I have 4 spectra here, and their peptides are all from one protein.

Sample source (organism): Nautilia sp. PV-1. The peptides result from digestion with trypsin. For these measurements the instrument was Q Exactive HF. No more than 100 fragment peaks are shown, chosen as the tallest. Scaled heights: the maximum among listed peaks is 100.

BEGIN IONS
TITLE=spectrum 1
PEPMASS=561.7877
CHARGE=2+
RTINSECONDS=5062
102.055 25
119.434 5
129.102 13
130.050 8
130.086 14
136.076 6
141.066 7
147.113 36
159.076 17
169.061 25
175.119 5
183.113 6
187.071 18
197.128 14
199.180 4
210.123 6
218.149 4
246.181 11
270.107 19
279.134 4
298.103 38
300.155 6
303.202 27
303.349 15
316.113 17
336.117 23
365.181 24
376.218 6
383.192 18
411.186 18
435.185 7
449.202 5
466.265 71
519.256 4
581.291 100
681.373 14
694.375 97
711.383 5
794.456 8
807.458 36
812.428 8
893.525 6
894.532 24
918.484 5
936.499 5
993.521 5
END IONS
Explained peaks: y1 (147.113); y2 (246.181); y3 (303.202); y4 (466.265); y5 (581.291); y6 (694.375); y7 (807.458); y8 (936.499); y9 (993.521); b2 (187.071); b3 (316.113); y1-H2O (129.102); y1-NH3 (130.086); y8-H2O (918.484); b2-H2O (169.061); b3-H2O (298.103); b4-H2O (411.186); a1 (102.055); a2 (159.076); internal GEL (300.155); internal DYG (336.117); internal DYGV (435.185); internal LDYG (449.202); imm(Y) (136.076)
Hits:
  EGELLDYGVK, probability 99%

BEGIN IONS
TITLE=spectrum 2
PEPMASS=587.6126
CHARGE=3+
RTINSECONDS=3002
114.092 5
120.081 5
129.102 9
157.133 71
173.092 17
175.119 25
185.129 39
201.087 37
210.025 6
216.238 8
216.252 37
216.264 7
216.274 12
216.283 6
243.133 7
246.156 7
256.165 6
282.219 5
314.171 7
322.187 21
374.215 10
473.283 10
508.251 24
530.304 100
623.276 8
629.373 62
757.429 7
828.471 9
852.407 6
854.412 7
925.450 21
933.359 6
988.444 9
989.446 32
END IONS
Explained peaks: y1 (175.119); y2 (246.156); y3 (374.215); y4 (473.283); y5 (530.304); y6 (629.373); y7 (757.429); y8 (828.471); b2 (201.087); b3 (314.171); b9 (933.359); a2 (173.092); internal EI (243.133); internal VGV (256.165)
Hits:
  AEIEGNM[+15.9949]GDAQVGVQAR, probability 99%

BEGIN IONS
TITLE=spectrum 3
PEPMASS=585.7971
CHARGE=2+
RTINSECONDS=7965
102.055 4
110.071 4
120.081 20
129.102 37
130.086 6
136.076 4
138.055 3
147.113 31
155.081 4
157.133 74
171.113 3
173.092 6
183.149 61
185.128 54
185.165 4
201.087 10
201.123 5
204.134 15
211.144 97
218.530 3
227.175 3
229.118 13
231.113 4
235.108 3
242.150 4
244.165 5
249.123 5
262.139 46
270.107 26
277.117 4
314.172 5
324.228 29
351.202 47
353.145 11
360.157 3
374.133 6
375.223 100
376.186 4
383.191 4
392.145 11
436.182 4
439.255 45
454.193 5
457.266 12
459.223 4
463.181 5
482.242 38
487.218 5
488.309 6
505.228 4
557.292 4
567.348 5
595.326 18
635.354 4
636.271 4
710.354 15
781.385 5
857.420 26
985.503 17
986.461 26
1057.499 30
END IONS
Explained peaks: y1 (147.113); y2 (204.134); y3 (351.202); y4 (482.242); y5 (595.326); y6 (710.354); y7 (857.420); y8 (986.461); y9 (1057.499); b2 (185.128); b3 (314.172); y1-H2O (129.102); y1-NH3 (130.086); a2 (157.133); internal DIM (360.157); internal EFD-H2O (374.133); internal FDI (376.186); internal EFD (392.145); internal AEFD (463.181); internal EFDI (505.228); imm(E) (102.055); imm(F) (120.081)
Hits:
  IAEFDIMFGK, probability 99%

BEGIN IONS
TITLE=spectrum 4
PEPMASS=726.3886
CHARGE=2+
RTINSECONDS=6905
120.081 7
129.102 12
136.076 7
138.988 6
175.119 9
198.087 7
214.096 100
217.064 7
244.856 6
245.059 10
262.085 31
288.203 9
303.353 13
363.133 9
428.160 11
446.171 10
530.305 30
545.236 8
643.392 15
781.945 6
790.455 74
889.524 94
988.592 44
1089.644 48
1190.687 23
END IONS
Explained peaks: y1 (175.119); y2 (288.203); y4 (530.305); y5 (643.392); y6 (790.455); y7 (889.524); y8 (988.592); y9 (1089.644); y10 (1190.687); b2 (262.085); b3 (363.133); b2-CH4SO (198.087); b2-NH3 (245.059); b4-H2O (446.171); b5-H2O (545.236); imm(F) (120.081)
Hits:
  M[+15.9949]NTTVVFINQIR, probability 99%

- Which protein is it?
  Protein RecA (recA, B9L7U2, Nautilia profundicola).

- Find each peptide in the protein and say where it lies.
  AEIEGNMGDAQVGVQAR (152-168), MNTTVVFINQIR (184-195), IAEFDIMFGK (257-266), EGELLDYGVK (271-280).

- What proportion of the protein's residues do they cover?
  Together they cover 49 out of 350 residues (14%).